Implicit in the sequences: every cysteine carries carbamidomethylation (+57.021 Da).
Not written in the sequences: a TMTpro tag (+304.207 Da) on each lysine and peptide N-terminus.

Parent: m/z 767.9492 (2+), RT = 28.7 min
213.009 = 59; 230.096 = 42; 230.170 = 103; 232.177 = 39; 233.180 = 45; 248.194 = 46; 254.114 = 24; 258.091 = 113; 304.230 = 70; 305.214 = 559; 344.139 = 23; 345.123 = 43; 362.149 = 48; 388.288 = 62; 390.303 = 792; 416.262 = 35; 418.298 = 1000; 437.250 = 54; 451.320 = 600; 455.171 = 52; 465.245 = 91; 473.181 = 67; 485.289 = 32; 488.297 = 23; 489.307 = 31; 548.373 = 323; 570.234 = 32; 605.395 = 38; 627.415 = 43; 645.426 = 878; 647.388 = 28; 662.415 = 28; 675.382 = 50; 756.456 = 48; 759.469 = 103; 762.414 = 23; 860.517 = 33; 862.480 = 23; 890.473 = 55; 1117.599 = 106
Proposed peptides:
1. IPCSQPPK	almost certain
Molecular formula: C56[13C]14H117N13[15N]4O18S | Calculated monoisotopic mass: 1533.8834 Da | Error: +0.3 ppm | Share of listed intensity explained: 83% | Measured neutral mass: 1533.884 Da | Residues the ladder does not order: P2-C3
Marked peaks:
213.009 = 59 ?; 230.096 = 42 int PC-CO; 230.170 = 103 ?; 232.177 = 39 ?; 233.180 = 45 ?; 248.194 = 46 ?; 254.114 = 24 ?; 258.091 = 113 int PC; 304.230 = 70 ?; 305.214 = 559 whole tag; 344.139 = 23 ?; 345.123 = 43 int PCS; 362.149 = 48 ?; 388.288 = 62 ?; 390.303 = 792 a_1; 416.262 = 35 ?; 418.298 = 1000 b_1; 437.250 = 54 ?; 451.320 = 600 y_1; 455.171 = 52 ?; 465.245 = 91 ?; 473.181 = 67 int PCSQ; 485.289 = 32 ?; 488.297 = 23 ?; 489.307 = 31 ?; 548.373 = 323 y_2; 570.234 = 32 int PCSQP; 605.395 = 38 ?; 627.415 = 43 y_3-H2O; 645.426 = 878 y_3; 647.388 = 28 a_3; 662.415 = 28 ?; 675.382 = 50 b_3; 756.456 = 48 y_4-NH3; 759.469 = 103 ?; 762.414 = 23 b_4; 860.517 = 33 y_5; 862.480 = 23 a_5; 890.473 = 55 b_5; 1117.599 = 106 y_7

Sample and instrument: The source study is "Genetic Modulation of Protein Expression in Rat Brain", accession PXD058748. Taxonomy: Rattus norvegicus. Conditions of this sample: material: whole brain. Protein cleavage by trypsin. Acquisition: HCD on Orbitrap Fusion.